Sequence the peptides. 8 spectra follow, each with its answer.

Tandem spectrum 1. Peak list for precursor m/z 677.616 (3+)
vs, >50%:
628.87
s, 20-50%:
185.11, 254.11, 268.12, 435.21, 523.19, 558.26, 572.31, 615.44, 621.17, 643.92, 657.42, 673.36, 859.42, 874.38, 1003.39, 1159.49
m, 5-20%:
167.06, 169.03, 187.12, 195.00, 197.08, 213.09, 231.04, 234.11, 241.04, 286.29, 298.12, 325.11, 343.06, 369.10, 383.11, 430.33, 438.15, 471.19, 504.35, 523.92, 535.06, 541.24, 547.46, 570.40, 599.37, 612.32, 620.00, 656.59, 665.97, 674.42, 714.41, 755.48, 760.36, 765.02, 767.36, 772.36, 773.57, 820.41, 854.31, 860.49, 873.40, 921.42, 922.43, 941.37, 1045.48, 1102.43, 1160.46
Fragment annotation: 185.11: y1+ +R(+10), 298.12: y2+ +I, 435.21: y3+ +H, 572.31: y4+ +H, 673.36: y5+ +T, 859.42: y7+ +SV, 430.33: y7++, 1045.48: y9+ +GE, 523.19: y9++, 167.06: y1-H2O+, 615.44: y11-H3PO4++, 665.97: y12-H3PO4++, 241.04: b2-H2O+, 369.10: b3-H2O+, 621.17: b11-H2O++, 231.04: a2+, 772.36: y6+ or y13++, 674.42: y5+ iso1, 860.49: y7+ iso1
Interpretation: EEQTDTS(ph)DGESVTHHIR(+10), strong, 90% or EEQTDT(ph)SDGESVTHHIR(+10), very weak, 5%
PTMs: phosphorylation on S7 and a heavy SILAC label on R17
Bonds covered: 7 of 16
Residues the ladder does not order: E1-D8, G9-E10, S11-V12

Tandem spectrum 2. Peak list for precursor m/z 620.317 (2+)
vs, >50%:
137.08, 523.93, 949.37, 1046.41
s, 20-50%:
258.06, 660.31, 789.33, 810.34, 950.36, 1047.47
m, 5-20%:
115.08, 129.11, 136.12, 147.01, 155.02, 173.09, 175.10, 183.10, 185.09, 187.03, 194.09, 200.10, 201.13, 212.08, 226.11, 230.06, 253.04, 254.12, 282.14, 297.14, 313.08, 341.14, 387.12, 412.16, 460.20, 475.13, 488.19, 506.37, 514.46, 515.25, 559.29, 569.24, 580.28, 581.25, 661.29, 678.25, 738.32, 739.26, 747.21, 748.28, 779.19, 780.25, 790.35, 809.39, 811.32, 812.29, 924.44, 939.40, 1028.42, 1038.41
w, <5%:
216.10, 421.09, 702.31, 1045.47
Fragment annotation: 185.09: y1+ +R(+10), 313.08: y2+ +Q, 460.20: y3+ +F, 559.29: y4+ +V, 660.31: y5+ +T, 789.33: y6+ +E, 949.37: y7+ +C(cam), 475.13: y7++, 1046.41: y8+ +P, 523.93: y8++, 194.09: b2+ +GK(+8), 580.28: b5+ +PC(cam)E, 1028.42: y8-H2O+, 1038.41: b9-NH3+, 661.29: y5+ iso1, 790.35: y6+ iso1, 950.36: y7+ iso1, 1047.47: y8+ iso1
Interpretation: GK(+8)PC(cam)ETVFQR(+10), very strong, 99%
PTMs: a heavy SILAC label on K2, carbamidomethylation on C4 and a heavy SILAC label on R10
Bonds covered: 8 of 9
Residues the ladder does not order: G1-K2

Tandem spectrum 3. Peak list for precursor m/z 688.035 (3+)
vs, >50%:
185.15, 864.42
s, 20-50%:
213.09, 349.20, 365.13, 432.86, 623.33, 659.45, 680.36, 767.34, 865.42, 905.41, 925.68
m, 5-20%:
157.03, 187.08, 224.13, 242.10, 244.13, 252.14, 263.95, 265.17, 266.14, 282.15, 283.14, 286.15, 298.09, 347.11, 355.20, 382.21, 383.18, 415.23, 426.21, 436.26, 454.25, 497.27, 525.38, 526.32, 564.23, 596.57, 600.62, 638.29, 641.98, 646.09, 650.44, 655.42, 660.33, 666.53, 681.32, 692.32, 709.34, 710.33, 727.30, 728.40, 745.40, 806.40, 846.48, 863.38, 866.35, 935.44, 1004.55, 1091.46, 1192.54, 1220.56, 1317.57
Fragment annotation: 283.14: y2+ +QK(+8), 382.21: y3+ +V, 526.32: y5+ +GS, 623.33: y6+ +P, 680.36: y7+ +G, 767.34: y8+ +S, 864.42: y9+ +P, 432.86: y9++, 935.44: y10+ +A, 1220.56: y13+ +PST, 1317.57: y14+ +P, 659.45: y14++, 925.68: y20++, 213.09: b2+ +LV, 564.23: b12++, 692.32: b15++ +APS, 266.14: y2-NH3+, 282.15: b3-H2O+, 383.18: b4-H2O+, 454.25: b5-H2O+, 727.30: b8-H2O+, 185.15: a2+, 745.40: b8+ or y16++, 681.32: y7+ iso1, 865.42: y9+ iso1
Interpretation: LVSTATTAPPSTAPSGPGSVQK(+8), very strong, 99%
PTMs: a heavy SILAC label on K22
Bonds covered: 11 of 21
Residues the ladder does not order: L1-V2, S3-A8, P10-T12, G18-S19, Q21-K22

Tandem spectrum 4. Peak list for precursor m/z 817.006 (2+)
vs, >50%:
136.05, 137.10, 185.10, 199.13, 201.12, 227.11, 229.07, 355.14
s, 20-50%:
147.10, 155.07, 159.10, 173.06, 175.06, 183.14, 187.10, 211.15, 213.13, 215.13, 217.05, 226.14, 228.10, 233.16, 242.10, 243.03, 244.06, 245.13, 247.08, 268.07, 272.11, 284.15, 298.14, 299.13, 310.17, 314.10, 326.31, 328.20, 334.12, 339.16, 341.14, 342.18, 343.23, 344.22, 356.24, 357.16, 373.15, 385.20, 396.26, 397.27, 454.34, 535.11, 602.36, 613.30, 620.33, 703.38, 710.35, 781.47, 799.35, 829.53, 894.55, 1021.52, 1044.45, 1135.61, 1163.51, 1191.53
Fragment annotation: 185.10: y1+ +R(+10), 284.15: y2+ +V, 355.14: y3+ +A, 710.35: y8+, 781.47: y9+ +A, 894.55: y10+ +L, 1135.61: y13+ +GAL, 201.12: b2+ +SL, 272.11: b3+ +A, 385.20: b4+ +L, 173.06: a2+
Interpretation: SLALLGALLAAAAAAAVR(+10), very strong, 99%
PTMs: a heavy SILAC label on R18
Bonds covered: 10 of 17
Residues the ladder does not order: S1-L2, G6-L8

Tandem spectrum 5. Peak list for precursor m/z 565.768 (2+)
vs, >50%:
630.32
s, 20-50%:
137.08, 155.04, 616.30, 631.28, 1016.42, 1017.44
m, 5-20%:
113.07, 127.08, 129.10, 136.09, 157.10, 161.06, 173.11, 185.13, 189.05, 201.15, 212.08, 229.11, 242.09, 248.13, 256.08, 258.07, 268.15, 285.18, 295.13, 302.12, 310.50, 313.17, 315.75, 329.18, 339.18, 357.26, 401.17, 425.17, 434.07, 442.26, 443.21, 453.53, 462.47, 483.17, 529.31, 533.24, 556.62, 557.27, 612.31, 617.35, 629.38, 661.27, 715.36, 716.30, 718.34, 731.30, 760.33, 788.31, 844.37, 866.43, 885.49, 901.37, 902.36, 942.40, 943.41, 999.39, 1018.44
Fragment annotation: 185.13: y1+ +R(+10), 242.09: y2+ +G, 533.24: y5+ +AGY, 630.32: y6+ +P, 315.75: y6++, 731.30: y7+ +T, 788.31: y8+ +G, 885.49: y9+ +P, 942.40: y10+ +G, 189.05: b2+ +GM, 612.31: y6-H2O+, 483.17: b6-H2O+, 161.06: a2+, 136.09: imm Y, 631.28: y6+ iso1, 943.41: y10+ iso1
Interpretation: GMGPGTPAGYGR(+10), very strong, 99%
PTMs: a heavy SILAC label on R12
Bonds covered: 8 of 11
Residues the ladder does not order: G1-M2, A8-Y10

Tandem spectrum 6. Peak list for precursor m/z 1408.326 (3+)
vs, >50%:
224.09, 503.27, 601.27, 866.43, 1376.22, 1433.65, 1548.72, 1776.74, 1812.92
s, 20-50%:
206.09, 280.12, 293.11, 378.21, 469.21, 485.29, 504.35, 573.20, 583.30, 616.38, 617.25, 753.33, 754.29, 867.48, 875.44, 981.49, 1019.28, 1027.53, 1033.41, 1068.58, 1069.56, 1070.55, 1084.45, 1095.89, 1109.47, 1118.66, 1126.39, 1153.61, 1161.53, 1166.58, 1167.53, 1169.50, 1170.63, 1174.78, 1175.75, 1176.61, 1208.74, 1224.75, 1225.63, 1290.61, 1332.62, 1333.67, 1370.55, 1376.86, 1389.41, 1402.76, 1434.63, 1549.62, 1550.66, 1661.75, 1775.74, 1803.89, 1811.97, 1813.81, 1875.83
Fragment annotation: 469.21: y4+, 616.38: y5+ +F, 753.33: y6+ +H, 866.43: y7+ +L, 981.49: y8+ +D, 1068.58: y9+ +S, 1169.50: y10+ +T, 1332.62: y11+ +Y, 1433.65: y12+ +T, 1548.72: y13+ +D, 1661.75: y14+ +L, 1775.74: y15+ +N, 1166.58: y20++, 1811.97: y31++, 224.09: b2+ +SK(+8), 601.27: b5+ +S(ph)PL, 1118.66: b19++, 1174.78: b20++ +L, 1224.75: b21++ +V, 206.09: b2-H2O+, 293.11: b3-H3PO4+, 503.27: b5-H3PO4+, 583.30: b5-H2O+, 1084.45: b10-H3PO4+, 1126.39: b20-H3PO4++, 573.20: a5+, 1019.28: b18-H3PO4++ or b26+++, 1109.47: y19++ or b19-H2O++, 504.35: b5-H3PO4+ iso1, 617.25: y5+ iso1, 754.29: y6+ iso1, 867.48: y7+ iso1, 1170.63: y10+ iso1, 1333.67: y11+ iso1, 1434.63: y12+ iso1, 1549.62: y13+ iso1, 1776.74: y15+ iso1
Interpretation: SK(+8)S(ph)PLPPEEEAK(+8)DEEEDQTLVNLDTYTSDLHFQVSK(+8), strong, 95% or S(ph)K(+8)SPLPPEEEAK(+8)DEEEDQTLVNLDTYTSDLHFQVSK(+8), very weak, 5%
PTMs: a heavy SILAC label on K2, phosphorylation on S3, a heavy SILAC label on K12 and a heavy SILAC label on K36
Bonds covered: 17 of 35
Residues the ladder does not order: S1-K2, S3-L5, P6-E16, D17-T19, Q33-K36

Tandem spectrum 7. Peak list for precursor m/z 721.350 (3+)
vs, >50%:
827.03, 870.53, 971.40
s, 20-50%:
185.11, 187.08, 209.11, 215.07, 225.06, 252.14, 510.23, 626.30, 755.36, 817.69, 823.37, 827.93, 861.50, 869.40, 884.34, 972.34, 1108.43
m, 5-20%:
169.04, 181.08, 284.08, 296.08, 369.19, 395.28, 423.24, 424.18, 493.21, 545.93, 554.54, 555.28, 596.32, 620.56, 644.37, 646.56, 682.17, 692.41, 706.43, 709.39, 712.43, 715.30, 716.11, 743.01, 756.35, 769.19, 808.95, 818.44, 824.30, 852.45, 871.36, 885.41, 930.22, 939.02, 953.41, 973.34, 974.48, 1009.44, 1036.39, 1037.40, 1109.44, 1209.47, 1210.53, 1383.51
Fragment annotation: 185.11: y1+ +R(+10), 369.19: y3+ +AI, 626.30: y6+ +GAE, 755.36: y7+ +E, 884.34: y8+ +E, 971.40: y9+ +S, 1108.43: y10+ +H, 1209.47: y11+ +T, 1383.51: y13+ +SS, 692.41: y13++, 743.01: y14++ +T, 827.03: y16++ +PA, 870.53: y17++ +S, 939.02: y18++ +H, 974.48: y19++ +A, 215.07: b2+ +TL, 423.24: b4+ +AH, 510.23: b5+ +S, 953.41: b10+, 861.50: y17-H2O++, 187.08: a2+, 596.32: b12++ or y11-H2O++, 715.30: p-H2O+++, 756.35: y7+ iso1, 885.41: y8+ iso1, 972.34: y9+ iso1, 1109.44: y10+ iso1, 1210.53: y11+ iso1
Interpretation: TLAHSPATSSTHSEEGAEAIR(+10), very strong, 99%
PTMs: a heavy SILAC label on R21
Bonds covered: 14 of 20
Residues the ladder does not order: T1-L2, P6-A7, G16-E18, A19-I20

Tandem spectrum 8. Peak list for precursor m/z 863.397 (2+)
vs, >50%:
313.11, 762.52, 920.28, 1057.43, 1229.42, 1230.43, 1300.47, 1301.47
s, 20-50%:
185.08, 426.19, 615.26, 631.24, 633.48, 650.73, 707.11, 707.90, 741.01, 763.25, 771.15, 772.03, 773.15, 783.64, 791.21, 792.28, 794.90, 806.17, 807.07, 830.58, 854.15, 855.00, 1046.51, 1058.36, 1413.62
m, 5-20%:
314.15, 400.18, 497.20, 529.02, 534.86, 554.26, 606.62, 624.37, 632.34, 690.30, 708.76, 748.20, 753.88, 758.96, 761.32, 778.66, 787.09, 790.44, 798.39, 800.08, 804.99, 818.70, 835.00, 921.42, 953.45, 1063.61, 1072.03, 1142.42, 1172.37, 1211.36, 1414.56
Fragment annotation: 400.18: y3+ +SQR(+10), 631.24: y6+ +GSS, 791.21: y7+ +C(cam), 920.28: y8+ +E, 1057.43: y9+ +H, 1172.37: y10+ +D, 1229.42: y11+ +G, 615.26: y11++, 1300.47: y12+ +A, 650.73: y12++, 807.07: y15++ +AQL, 426.19: b4+, 497.20: b5+ +A, 554.26: b6+ +G, 185.08: y1+ or b2+, 313.11: y2+ or b3+, 707.11: y13++ or b14++, 771.15: y14++ or b15++, 1413.62: y13+ or b14+, 854.15: p-H2O++, 632.34: y6+ iso1, 792.28: y7+ iso1, 921.42: y8+ iso1, 1058.36: y9+ iso1, 1230.43: y11+ iso1, 1301.47: y12+ iso1
Interpretation: LAQLAGDHEC(cam)GSSSQR(+10), very strong, 99%
PTMs: carbamidomethylation on C10 and a heavy SILAC label on R16
Bonds covered: 9 of 15
Residues the ladder does not order: A2-L4, G11-S13, S14-R16

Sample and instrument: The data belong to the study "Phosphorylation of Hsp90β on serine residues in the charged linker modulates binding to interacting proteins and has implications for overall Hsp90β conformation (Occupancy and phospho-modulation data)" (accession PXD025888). Source species: Homo sapiens. Spectrometer: Orbitrap Fusion. Fragment tolerance: 0.5 m/z.